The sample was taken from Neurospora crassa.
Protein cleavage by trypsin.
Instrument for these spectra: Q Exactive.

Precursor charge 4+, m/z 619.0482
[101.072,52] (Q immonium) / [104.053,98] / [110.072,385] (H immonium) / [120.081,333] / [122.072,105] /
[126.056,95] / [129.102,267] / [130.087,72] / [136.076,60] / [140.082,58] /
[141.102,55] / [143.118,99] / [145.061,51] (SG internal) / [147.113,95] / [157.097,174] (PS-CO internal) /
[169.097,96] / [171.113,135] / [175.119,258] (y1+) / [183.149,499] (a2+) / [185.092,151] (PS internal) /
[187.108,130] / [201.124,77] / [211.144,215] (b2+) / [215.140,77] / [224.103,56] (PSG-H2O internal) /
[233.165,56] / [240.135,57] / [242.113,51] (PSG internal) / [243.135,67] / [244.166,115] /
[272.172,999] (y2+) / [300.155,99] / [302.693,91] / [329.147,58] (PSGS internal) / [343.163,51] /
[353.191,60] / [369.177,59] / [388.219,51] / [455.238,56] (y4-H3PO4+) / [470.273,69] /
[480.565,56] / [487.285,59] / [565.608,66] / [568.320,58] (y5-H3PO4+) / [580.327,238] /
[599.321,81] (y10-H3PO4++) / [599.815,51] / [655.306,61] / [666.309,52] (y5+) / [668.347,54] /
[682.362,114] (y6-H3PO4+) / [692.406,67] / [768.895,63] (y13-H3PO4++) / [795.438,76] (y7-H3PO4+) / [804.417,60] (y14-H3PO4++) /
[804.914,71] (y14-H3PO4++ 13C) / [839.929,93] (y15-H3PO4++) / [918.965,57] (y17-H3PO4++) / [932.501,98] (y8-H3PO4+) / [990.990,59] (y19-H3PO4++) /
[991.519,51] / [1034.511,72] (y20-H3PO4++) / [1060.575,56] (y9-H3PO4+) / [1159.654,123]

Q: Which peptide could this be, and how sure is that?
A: LPPSGSSAAATTHHQHLNLNS(+79.97)PR (0.99)

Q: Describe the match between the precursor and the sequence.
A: The calculated m/z is 619.0488, so the error is -0.9 ppm.

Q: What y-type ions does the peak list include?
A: y1, y2 and y5.

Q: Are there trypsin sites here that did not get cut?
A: There are none.